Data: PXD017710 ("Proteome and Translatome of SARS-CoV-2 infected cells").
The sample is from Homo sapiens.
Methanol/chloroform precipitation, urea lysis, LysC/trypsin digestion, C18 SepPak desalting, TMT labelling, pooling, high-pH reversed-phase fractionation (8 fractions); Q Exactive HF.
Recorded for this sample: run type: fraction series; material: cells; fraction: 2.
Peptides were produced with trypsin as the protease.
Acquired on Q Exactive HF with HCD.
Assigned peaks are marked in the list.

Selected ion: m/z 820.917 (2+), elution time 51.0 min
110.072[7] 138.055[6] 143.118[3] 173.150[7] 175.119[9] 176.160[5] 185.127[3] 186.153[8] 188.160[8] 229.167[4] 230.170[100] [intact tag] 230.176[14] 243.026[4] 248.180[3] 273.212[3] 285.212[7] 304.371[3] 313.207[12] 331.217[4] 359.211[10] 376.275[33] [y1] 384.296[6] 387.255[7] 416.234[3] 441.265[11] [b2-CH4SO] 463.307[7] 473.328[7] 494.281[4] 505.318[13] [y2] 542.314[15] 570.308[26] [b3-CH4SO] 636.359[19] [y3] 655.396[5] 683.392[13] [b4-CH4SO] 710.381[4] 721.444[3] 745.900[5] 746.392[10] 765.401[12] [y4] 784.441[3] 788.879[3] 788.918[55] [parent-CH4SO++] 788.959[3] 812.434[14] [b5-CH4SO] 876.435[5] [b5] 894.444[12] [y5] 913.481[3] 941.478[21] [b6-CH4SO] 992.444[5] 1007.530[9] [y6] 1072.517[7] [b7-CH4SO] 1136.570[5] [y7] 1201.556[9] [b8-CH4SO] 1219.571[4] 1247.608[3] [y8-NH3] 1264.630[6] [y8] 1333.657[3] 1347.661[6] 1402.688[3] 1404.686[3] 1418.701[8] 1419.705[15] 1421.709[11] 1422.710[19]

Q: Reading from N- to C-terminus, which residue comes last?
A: K (lysine).

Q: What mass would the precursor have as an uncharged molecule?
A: First m/z − 1.00728, then × 2: 1639.819 Da.

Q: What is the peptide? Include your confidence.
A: [TMT6plex]-M[Oxidation]QEIEEMEK[TMT6plex]
Assignment confidence: 99%

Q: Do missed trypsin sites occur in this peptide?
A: No missed sites.

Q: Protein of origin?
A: SRSF protein kinase 1 (SRPK1, Q96SB4), residues 286 to 294.

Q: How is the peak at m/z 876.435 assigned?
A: m/z 876.435, ion b5, the first 5 residues (MQEIE), charge 1+.